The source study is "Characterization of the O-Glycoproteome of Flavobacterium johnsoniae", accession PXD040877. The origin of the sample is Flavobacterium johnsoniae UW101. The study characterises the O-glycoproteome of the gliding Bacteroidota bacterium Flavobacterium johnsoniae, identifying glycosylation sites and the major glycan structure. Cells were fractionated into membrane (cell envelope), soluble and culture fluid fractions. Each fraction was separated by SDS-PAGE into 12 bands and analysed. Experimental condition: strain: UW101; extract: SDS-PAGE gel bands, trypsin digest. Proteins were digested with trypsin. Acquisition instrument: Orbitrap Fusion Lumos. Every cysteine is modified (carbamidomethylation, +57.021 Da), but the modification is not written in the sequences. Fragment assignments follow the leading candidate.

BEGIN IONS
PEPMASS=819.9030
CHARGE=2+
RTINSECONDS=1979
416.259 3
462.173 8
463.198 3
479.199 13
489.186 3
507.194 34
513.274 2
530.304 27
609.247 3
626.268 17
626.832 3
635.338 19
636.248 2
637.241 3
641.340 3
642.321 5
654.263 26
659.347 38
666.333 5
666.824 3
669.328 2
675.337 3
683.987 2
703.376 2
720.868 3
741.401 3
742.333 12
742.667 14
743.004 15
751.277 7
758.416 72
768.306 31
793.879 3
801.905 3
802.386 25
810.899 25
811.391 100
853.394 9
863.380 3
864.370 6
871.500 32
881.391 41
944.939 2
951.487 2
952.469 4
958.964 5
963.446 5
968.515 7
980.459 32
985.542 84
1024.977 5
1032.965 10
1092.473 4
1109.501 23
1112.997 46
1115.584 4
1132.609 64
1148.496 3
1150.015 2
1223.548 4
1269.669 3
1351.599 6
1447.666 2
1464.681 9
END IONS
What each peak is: {"416.259": "y3 +QLR", "530.304": "y4 +N", "659.347": "y5 +E", "758.416": "y6 +V", "871.500": "y7 +I", "985.542": "y8 +N", "1132.609": "y9 +F", "1269.669": "y10 +H", "635.338": "y10 2+", "720.868": "y12 2+ +GN", "507.194": "b5", "654.263": "b6 +F", "768.306": "b7 +N", "881.391": "b8 +I", "980.459": "b9 +V", "1109.501": "b10 +E", "1223.548": "b11 +N", "1351.599": "b12 +Q", "1464.681": "b13 +L", "513.274": "y4-NH3", "641.340": "y5-H2O", "642.321": "y5-NH3", "968.515": "y8-NH3", "1115.584": "y9-NH3", "489.186": "b5-H2O", "636.248": "b6-H2O", "637.241": "b6-NH3", "751.277": "b7-NH3", "863.380": "b8-H2O", "864.370": "b8-NH3", "1092.473": "b10-NH3", "1447.666": "b13-NH3", "479.199": "a5", "626.268": "a6", "853.394": "a8", "810.899": "precursor-H2O 2+", "811.391": "precursor-NH3 2+"}
Candidates:
1. [Gln->pyro-Glu]-QSGNHFNIVENQLR (99%)
Modified residues: cyclisation to pyroglutamate on the N-terminus; Chemical formula: C70H107N23O23; Monoisotopic mass: 1637.7910 Da; Error: +0.3 ppm; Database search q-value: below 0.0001; Taxon: Flavobacterium johnsoniae; Measured neutral mass: 1637.791 Da; Order taken from the database: Q1-S2, G3-N4